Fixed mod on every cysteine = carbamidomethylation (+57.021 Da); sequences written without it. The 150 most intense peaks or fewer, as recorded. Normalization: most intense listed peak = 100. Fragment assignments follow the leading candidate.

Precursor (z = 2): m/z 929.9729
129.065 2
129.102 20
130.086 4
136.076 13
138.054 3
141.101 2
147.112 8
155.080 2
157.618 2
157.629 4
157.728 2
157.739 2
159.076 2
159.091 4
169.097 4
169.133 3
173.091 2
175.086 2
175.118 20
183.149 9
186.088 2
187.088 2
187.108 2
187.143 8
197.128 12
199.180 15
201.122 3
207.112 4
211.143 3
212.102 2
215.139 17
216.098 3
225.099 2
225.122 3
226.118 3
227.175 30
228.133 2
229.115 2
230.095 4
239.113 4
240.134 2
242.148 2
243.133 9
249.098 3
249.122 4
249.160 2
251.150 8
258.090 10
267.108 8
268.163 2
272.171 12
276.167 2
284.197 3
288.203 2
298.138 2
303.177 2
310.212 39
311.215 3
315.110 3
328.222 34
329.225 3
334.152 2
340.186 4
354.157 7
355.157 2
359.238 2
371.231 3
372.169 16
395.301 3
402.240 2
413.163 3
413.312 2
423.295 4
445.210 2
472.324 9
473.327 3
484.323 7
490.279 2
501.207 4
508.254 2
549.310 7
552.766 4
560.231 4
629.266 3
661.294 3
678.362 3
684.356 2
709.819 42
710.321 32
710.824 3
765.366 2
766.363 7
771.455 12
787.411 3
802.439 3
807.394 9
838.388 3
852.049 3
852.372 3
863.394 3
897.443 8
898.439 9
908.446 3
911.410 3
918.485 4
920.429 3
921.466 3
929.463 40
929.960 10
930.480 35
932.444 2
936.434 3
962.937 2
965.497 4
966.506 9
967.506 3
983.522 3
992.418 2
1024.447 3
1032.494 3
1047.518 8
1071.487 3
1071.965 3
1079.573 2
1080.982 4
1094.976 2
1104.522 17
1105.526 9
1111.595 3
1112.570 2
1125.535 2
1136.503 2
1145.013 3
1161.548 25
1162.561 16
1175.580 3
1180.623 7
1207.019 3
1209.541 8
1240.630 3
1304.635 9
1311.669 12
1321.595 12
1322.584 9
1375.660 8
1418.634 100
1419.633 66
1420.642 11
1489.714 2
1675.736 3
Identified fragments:
141.101 → int(PA-CO)
155.080 → int(GP)
169.097 → int(PA)
175.118 → y1
183.149 → int(LP-CO)
187.143 → int(LT-CO)
197.128 → int(LT-H2O)
199.180 → a2
211.143 → int(LP)
215.139 → int(LT)
226.118 → int(GPA)
227.175 → b2
228.133 → int(VQ)
230.095 → int(PC-CO)
258.090 → int(PC)
298.138 → int(PAE)
303.177 → y2
310.212 → b3-H2O
311.215 → b3-H2O isotope
315.110 → int(PCG)
328.222 → b3
329.225 → b3 isotope
355.157 → int(GPAE)
402.240 → y3
423.295 → b4-H2O
549.310 → y4
552.766 → y9++
661.294 → y11++
678.362 → y5
709.819 → y12++
710.321 → y12++ isotope
710.824 → y12++ 2nd isotope
766.363 → y13++
807.394 → y6
921.466 → prec-NH3++
936.434 → y7
1104.522 → y9
1105.526 → y9 isotope
1161.548 → y10
1162.561 → y10 isotope
1321.595 → y11
1418.634 → y12
1419.633 → y12 isotope
1420.642 → y12 2nd isotope
Best hit: LLTLPCGPAEEEFVQR
Confidence in the match: high, 99%
Elemental formula: C82H131N21O26S
Calculated mass: 1857.9295 Da
Error: +0.9 ppm
Explained intensity: 53%
Backbone bonds with an ion: 13 of 15
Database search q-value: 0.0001
Protein match: Small ribosomal subunit protein uS9m (Mrps9, Q9D7N3)
Taxon: Mus musculus
Observed mass: 1857.931 Da
Order taken from the database: P8-A9

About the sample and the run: organism=Mus musculus. Conditions of this sample: material: whole brain; genotype: microglia-specific Grb2 knockout (Cx3cr1-Cre Grb2 fl/fl); health: hydrocephalus. Enzyme used for proteolysis: trypsin. The fragmentation method was HCD, and the measurements were made on Q Exactive Plus.